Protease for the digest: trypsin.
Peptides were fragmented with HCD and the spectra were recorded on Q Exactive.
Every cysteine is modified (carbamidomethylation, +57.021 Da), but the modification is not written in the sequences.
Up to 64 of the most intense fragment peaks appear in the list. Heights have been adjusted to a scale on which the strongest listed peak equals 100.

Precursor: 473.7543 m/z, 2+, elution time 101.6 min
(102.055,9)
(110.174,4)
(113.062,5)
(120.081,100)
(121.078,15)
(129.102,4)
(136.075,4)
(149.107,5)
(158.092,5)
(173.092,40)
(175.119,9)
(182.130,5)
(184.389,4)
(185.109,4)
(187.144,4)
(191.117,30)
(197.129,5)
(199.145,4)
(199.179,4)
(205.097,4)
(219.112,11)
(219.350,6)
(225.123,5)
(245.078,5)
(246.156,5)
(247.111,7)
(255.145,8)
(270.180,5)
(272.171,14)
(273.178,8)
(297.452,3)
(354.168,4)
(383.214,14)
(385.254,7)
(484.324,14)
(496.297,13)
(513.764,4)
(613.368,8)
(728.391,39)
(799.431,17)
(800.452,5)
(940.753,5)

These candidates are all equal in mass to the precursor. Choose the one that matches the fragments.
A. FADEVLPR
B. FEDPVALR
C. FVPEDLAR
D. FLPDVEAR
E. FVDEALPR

Candidate A. Looking at matched b and y ions, we get 8 for A, 2 for B, 3 for C, 3 for D and 4 for E.

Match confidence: near certain, 99%
Interpreted peaks: Imm-E (102.055), Imm-F (120.081), y1-NH3 (158.092), y1 (175.119), a2 (191.117), b2 (219.112), internal DE (245.078), y2-NH3 (255.145), y2 (272.171), y3 (385.254), y4 (484.324), y5 (613.368), y6 (728.391), y7 (799.431)